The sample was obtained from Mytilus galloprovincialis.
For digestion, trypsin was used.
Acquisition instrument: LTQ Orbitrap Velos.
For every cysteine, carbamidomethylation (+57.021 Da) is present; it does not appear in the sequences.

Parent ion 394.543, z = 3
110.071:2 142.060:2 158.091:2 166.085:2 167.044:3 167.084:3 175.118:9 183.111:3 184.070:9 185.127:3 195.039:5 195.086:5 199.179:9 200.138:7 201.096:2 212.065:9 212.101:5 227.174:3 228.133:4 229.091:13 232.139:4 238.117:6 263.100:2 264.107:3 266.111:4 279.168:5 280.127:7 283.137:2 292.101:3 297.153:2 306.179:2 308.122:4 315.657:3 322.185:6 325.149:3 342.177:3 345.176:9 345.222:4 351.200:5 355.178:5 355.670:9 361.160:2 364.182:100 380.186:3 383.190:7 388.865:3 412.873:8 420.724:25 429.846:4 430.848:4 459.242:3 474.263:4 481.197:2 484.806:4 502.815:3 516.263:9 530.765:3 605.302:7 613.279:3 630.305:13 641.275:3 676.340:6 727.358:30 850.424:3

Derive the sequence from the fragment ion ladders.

At charge 3+, a precursor m/z of 394.543 gives a neutral mass of 1180.607 Da.

y ladder, read from the C-terminal end, beginning with water plus a proton (19.018):
y1 175.118: +156.100 = R
y2 322.185: +147.067 = F
y3 459.242: +137.057 = H
y4 516.263: +57.021 = G
y5 630.305: +114.042 = N
y6 727.358: +97.053 = P
Difference between MH+ and the last y ion: 454.26 = a gap of unknown composition

Take a proton (1.007) as the start and read the b series from the N-terminus:
b2 229.091: +228.084 = a gap, perhaps M + P, or N + N
b3 342.177: +113.086 = L/I

The complement of y 727.358 lies 113.09 from b 342.177: L/I

That gives [gap 228.084]LLPNGHFR; these steps do not settle the rest. Each L may be isoleucine.

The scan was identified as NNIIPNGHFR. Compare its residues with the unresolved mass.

228.084 Da is NN, whose residues add up to 228.086.
The peptide's calculated mass is 1180.610 Da.

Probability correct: 99%
Peaks accounted for:
- H immonium, 110.071
- y1-NH3, 158.091
- y1, 175.118
- int(GH), 195.086
- int(II-CO), 199.179
- int(NI-CO), 200.138
- a2, 201.096
- b2-NH3, 212.065
- int(PN), 212.101
- int(II), 227.174
- int(NI), 228.133
- b2, 229.091
- y5 2+, 315.657
- y2, 322.185
- b3-NH3, 325.149
- b3, 342.177
- y6-NH3 2+, 355.670
- y6 2+, 364.182
- parent-NH3 3+, 388.865
- y7 2+, 420.724
- y3, 459.242
- y4, 516.263
- y5-NH3, 613.279
- y5, 630.305
- y6, 727.358